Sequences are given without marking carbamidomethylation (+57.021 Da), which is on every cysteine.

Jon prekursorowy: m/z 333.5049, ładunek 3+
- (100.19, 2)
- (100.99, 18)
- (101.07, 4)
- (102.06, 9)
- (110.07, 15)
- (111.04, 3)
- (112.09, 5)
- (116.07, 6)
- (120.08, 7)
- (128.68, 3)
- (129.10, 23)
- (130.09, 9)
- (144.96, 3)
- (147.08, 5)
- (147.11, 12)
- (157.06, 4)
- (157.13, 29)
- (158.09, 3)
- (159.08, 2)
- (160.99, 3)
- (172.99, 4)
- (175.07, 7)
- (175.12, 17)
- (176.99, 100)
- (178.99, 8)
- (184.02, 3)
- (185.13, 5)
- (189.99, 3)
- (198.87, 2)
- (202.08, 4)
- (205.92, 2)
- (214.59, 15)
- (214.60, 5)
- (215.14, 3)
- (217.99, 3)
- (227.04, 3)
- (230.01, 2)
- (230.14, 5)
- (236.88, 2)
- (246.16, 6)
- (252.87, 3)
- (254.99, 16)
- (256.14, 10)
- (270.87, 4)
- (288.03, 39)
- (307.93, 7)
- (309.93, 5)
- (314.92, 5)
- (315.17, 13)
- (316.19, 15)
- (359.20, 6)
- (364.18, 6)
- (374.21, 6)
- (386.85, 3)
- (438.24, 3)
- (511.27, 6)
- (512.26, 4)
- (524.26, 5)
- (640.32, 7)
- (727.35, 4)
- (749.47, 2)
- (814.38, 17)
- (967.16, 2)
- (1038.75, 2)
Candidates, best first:
  ALSSQ(+0.98)HQAR (almost certain, 99%)
Mods: deamidation on Q5; Precursor mass error: -1.2 ppm; Explained intensity: 25%; Cleavages seen: 7 of 8; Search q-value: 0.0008; Taxon: Homo sapiens; Observed mass: 997.493 Da; Order not shown by the fragments: A1-L2
Fragment annotation: {"101.07": "imm. Q", "110.07": "imm. H", "112.09": "imm. R-NH3", "157.13": "a2", "158.09": "y1-NH3", "175.12": "y1", "185.13": "b2", "246.16": "y2", "256.14": "y4(2+)", "364.18": "y6(2+)", "374.21": "y3", "511.27": "y4", "640.32": "y5", "727.35": "y6", "814.38": "y7"}

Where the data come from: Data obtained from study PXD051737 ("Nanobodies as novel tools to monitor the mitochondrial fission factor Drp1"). Species sampled: Homo sapiens. The sample: strain: U2OS; material: cell lysate pull-down (bound fraction); extract: nanotrap immunoprecipitation. The proteins underwent trypsin digestion. Instrument for these spectra: Q Exactive HF. These are deconvoluted peaks, so an ion of higher charge, the precursor included, can appear at its 1+ m/z.